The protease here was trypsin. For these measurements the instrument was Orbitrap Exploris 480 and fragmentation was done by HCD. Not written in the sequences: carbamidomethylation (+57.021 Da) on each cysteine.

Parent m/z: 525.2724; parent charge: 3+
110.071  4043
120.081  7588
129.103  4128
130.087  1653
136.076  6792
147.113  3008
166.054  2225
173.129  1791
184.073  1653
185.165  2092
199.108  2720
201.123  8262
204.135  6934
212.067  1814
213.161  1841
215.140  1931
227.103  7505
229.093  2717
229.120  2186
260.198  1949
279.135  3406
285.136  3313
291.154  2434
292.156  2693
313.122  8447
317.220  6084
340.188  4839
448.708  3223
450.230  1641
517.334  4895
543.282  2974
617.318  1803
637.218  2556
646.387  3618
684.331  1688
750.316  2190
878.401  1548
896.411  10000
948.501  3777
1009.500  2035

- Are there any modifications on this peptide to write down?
  No.

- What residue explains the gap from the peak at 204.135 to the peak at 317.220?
  The gap is 113.085, which matches leucine or isoleucine (L/I), residue mass 113.084.

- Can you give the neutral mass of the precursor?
  1572.795 Da, i.e. (m/z − 1.00728) × 3.

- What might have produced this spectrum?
  NNIFHGSSAESILGK - firm

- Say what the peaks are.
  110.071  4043 imm H
120.081  7588 imm F
129.103  4128 y1-H2O
130.087  1653 y1-NH3
136.076  6792 none
147.113  3008 y1
166.054  2225 none
173.129  1791 none
184.073  1653 none
185.165  2092 none
199.108  2720 none
201.123  8262 none
204.135  6934 y2
212.067  1814 b2-NH3
213.161  1841 none
215.140  1931 none
227.103  7505 none
229.093  2717 b2
229.120  2186 none
260.198  1949 none
279.135  3406 none
285.136  3313 none
291.154  2434 none
292.156  2693 none
313.122  8447 none
317.220  6084 y3
340.188  4839 none
448.708  3223 none
450.230  1641 none
517.334  4895 y5
543.282  2974 y11++
617.318  1803 none
637.218  2556 none
646.387  3618 y6
684.331  1688 none
750.316  2190 none
878.401  1548 none
896.411  10000 none
948.501  3777 y10
1009.500  2035 none